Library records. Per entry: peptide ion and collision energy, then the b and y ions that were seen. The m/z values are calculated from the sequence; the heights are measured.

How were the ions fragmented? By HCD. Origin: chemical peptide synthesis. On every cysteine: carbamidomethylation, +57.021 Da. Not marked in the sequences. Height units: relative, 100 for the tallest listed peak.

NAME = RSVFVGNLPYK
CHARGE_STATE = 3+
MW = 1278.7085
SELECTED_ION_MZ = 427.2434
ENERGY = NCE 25
m/z (Th)	abundance	Ion
490.277	100	b4
691.377	61	y6
407.229	39	y3
343.209	34	b3
760.410	15	b7
790.446	13	y7
589.346	10	b5
634.356	10	y5
520.313	8	y4
147.113	7	y1
646.367	6	b6
310.176	5	y2
395.727	3	y7++
437.251	2	b8++
245.642	2	b4++
295.176	1	b5++
260.660	1	y4++
323.687	1	b6++
244.140	1	b2
204.118	1	y3++
873.494	1	b8

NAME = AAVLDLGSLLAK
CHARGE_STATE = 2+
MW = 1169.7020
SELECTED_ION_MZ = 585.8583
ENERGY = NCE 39
m/z (Th)	abundance	Ion
242.150	100	b3
816.483	81	y8
147.113	57	y1
588.372	56	y6
143.081	56	b2
929.567	50	y9
701.456	49	y7
331.234	39	y3
218.150	29	y2
444.318	17	y4
531.350	13	y5
355.234	8	b4
1028.635	6	y10
470.261	6	b5

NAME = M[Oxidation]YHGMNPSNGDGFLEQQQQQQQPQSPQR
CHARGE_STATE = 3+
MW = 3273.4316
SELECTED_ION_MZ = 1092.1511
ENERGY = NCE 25
m/z (Th)	abundance	Ion
712.374	100	y6
1282.040	39	b22++
400.230	36	y3
840.432	21	y7
487.262	18	y4
1218.011	14	b21++
968.491	11	y8
1096.549	11	y9
1089.952	9	b19++
750.270	7	b6
1153.981	7	b20++
961.893	7	b17++
1438.112	7	b25++
1025.923	7	b18++
804.896	7	y13++
1048.397	7	b9
1537.620	7	b14
1220.446	6	b11
1224.608	6	y10
1666.662	5	b15
1263.092	4	y22++
1352.667	3	y11
833.835	2	b15++
1028.004	2	y17++
175.119	2	y1
612.808	2	y10++
897.864	2	b16++
740.866	2	y12++
1424.536	2	b13
869.417	2	y14++
925.959	2	y15++
1114.028	2	y19++
548.778	1	y9++

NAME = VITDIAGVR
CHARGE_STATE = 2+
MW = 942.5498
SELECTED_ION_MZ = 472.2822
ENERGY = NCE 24
m/z (Th)	abundance	Ion
731.405	100	y7
213.160	26	b2
630.357	12	y6
402.246	11	y4
515.330	9	y5
331.209	5	y3
844.489	4	y8
429.234	4	b4
366.206	3	y7++
314.207	3	b3
422.748	2	y8++
175.119	1	y1
542.318	1	b5
613.356	1	b6
274.187	1	y2
258.169	1	y5++
670.377	1	b7

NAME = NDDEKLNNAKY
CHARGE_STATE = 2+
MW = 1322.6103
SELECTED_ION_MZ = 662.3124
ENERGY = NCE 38
m/z (Th)	abundance	Ion
230.077	100	b2
310.176	94	y2
345.104	55	b3
474.147	34	b4
715.326	21	b6
182.081	21	y1
609.299	19	y5
722.383	18	y6
381.213	17	y3
829.369	15	b7
850.478	11	y7
495.256	11	y4
602.242	8	b5
1014.449	6	b9
425.743	6	y7++
943.412	5	b8
979.521	5	y8
1094.548	5	y9
547.777	4	y9++
605.291	3	y10++
415.188	3	b7++
490.264	2	y8++
472.209	2	b8++
1209.575	1	y10

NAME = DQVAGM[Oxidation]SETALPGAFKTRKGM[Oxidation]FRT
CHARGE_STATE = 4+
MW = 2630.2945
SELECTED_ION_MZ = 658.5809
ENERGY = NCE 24
m/z (Th)	abundance	Ion
756.909	100	y13++
763.721	97	y21+++
244.093	86	b2
796.744	57	y22+++
740.042	49	y20+++
504.942	30	y13+++
343.161	28	b3
899.493	27	y16++
120.066	20	y1
848.969	16	y15++
1007.531	15	y18++
672.023	14	y18+++
813.451	10	y14++
414.198	10	b4
721.035	9	y19+++
1006.415	7	b10
964.015	6	y17++
643.012	6	y17+++
644.353	5	y10++
599.998	4	y16+++
708.382	4	y12++
542.636	4	y14+++
566.315	2	y15+++

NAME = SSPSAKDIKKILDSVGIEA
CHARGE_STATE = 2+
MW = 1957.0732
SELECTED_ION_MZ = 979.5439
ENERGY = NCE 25
m/z (Th)	abundance	Ion
870.499	100	b17++
935.020	76	b18++
785.446	43	b15++
892.512	24	y17++
813.957	21	b16++
575.304	10	y6
1383.784	10	b13
786.399	8	b8
1155.673	7	b11
673.315	7	b7
1268.757	6	b12
1044.594	6	y10
914.494	6	b9
1285.773	5	y12
1042.589	5	b10
1400.800	5	y13
803.415	4	y8
488.271	3	y5
1172.688	3	y11
916.499	3	y9
690.330	3	y7
692.396	3	b13++
1470.816	3	b14
219.098	2	y2
764.951	2	y14++
430.193	2	b5
389.203	2	y4
1569.885	2	b15
359.156	2	b4
558.288	2	b6

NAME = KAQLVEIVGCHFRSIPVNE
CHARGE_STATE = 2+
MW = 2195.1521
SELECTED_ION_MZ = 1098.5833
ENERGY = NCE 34
m/z (Th)	abundance	Ion
1098.569	100	y9
1315.621	38	y11
458.225	34	y4
1414.690	25	y12
328.198	24	b3
540.350	21	b5
262.103	19	y2
669.393	17	b6
441.282	17	b4
813.433	15	b14++
961.510	14	y8
869.975	13	b15++
782.477	11	b7
814.442	9	y7
881.545	8	b8
200.139	8	b2
1527.774	8	y13
918.501	6	b16++
148.060	5	y1

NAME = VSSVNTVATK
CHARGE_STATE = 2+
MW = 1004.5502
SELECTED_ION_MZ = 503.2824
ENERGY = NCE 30
m/z (Th)	abundance	Ion
819.457	100	y8
906.489	93	y9
633.357	63	y6
187.108	53	b2
147.113	26	y1
732.425	23	y7
319.198	16	y3
519.314	11	y5
453.748	7	y9++
248.160	7	y2
418.266	7	y4
410.232	5	y8++
487.251	4	b5
366.716	4	y7++
274.140	3	b3

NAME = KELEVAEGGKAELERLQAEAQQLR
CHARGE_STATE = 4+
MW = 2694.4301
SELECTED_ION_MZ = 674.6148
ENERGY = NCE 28
m/z (Th)	abundance	Ion
813.438	100	y22+++
856.441	99	b8
856.452	99	y23+++
827.947	67	y14++
792.429	36	y13++
671.365	31	y11++
633.013	31	y17+++
699.706	26	y19+++
732.729	25	y20+++
775.743	23	y21+++
175.119	22	y1
727.907	19	y12++
949.016	18	y17++
799.420	16	b7
1049.056	13	y19++
676.027	12	y18+++
621.322	11	b12++
599.340	10	b5
744.400	10	y6
815.437	9	y7
556.801	9	b11++
913.463	8	b9
594.999	8	y15+++
500.271	8	b4
1013.537	7	y18++
615.357	7	y5
371.229	6	b3
614.006	6	y16+++
694.367	6	b19+++
258.145	6	b2
1098.590	5	y20++
521.282	5	b10++
288.203	4	y2
627.674	4	b17+++
547.293	4	b15+++
606.844	3	y10++
416.262	3	y3

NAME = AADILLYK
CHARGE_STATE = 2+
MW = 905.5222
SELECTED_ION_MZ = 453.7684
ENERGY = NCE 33
m/z (Th)	abundance	Ion
764.455	100	y6
310.176	83	y2
143.081	68	b2
147.113	49	y1
423.260	47	y3
536.344	43	y4
258.108	41	b3
649.428	37	y5
835.492	34	y7
371.193	6	b4

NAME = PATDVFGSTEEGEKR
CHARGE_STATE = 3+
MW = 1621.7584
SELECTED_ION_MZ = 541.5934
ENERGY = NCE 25
m/z (Th)	abundance	Ion
727.842	100	y13++
763.360	48	y14++
169.097	37	b2
570.270	35	y10++
496.736	20	y9++
619.804	20	y11++
677.318	18	y12++
484.240	18	b5
618.321	14	y5
489.278	12	y4
303.214	12	y2
424.709	11	y7++
747.363	11	y6
385.172	11	b4
468.225	9	y8++
270.145	8	b3
992.464	8	y9
374.185	6	y6++
848.411	6	y7
688.330	6	b7
175.119	6	y1
309.664	5	y5++
631.309	5	b6
935.443	5	y8
1139.533	3	y10
152.111	3	y2++
245.143	2	y4++

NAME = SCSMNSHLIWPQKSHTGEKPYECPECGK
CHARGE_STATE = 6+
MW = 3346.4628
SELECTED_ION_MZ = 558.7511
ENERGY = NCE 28
m/z (Th)	abundance	Ion
590.260	100	y5
711.323	87	y18+++
248.070	44	b2
364.165	44	y3
295.634	29	y5++
773.349	23	y19+++
750.291	22	y6
570.228	19	y9++
147.113	17	y1
636.286	16	y16+++
204.134	16	y2
1139.450	15	y9
727.308	12	y12++
785.369	12	b13++
493.208	11	y4
953.925	11	y16++
777.832	11	y13++
848.739	10	y21+++
846.361	9	y14++
694.316	9	b18+++
879.333	8	y7
889.877	7	y15++
459.184	7	b8++
1030.444	6	b9
632.294	6	b16+++
1042.397	6	y8
335.102	6	b3
375.649	6	y6++
1066.480	6	y18++
651.302	6	b17+++
1017.954	6	y17++
769.365	5	b20+++